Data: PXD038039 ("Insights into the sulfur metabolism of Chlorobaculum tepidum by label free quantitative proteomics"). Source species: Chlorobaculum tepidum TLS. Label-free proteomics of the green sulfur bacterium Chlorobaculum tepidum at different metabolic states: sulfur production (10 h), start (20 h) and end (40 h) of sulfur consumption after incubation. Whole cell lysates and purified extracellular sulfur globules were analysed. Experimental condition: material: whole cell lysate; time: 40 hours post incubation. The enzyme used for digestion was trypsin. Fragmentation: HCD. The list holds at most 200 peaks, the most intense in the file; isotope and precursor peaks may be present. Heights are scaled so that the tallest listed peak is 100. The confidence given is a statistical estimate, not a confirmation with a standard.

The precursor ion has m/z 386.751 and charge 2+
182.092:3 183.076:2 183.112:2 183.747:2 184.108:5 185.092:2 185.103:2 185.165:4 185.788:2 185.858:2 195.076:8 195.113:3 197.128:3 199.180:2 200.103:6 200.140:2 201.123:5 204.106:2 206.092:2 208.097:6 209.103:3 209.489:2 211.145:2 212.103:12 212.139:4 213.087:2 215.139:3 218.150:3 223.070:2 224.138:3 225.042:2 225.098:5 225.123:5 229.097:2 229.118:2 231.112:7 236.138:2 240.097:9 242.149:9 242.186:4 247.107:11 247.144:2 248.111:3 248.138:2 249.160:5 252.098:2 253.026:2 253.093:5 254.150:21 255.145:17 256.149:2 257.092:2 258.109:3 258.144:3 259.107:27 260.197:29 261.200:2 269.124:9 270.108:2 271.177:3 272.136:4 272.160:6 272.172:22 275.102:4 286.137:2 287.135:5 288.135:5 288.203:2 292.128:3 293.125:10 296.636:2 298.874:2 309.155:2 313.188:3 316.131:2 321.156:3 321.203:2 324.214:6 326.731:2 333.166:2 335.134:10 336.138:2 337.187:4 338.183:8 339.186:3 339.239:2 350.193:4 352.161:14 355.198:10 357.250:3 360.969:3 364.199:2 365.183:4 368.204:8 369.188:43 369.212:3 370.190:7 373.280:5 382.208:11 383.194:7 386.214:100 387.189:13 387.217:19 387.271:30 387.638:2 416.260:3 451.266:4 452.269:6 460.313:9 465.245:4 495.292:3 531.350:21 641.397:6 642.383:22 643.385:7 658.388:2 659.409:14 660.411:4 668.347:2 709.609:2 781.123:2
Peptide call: IQASILK
P(correct): 0.99
Modified residues: none; Calculated mass: 771.4854 Da; Cleavages seen: 5 of 6; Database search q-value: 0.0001; Neutral mass: 771.487 Da; Order not fixed by the main ion series: L6-K7
Explained peaks:
m/z 224.138: b2-H2O
m/z 225.123: b2-NH3
m/z 242.149: b2
m/z 242.186: y2-H2O
m/z 254.150: int. ASI-H2O
m/z 260.197: y2
m/z 261.200: y2 iso1
m/z 269.124: int. QAS-H2O
m/z 272.160: int. ASI
m/z 287.135: int. QAS
m/z 313.188: b3
m/z 321.203: y6-H2O^2
m/z 373.280: y3
m/z 382.208: b4-H2O
m/z 383.194: b4-NH3
m/z 460.313: y4
m/z 495.292: b5-H2O
m/z 531.350: y5
m/z 641.397: y6-H2O
m/z 642.383: y6-NH3
m/z 643.385: y6-NH3 iso1
m/z 659.409: y6
m/z 660.411: y6 iso1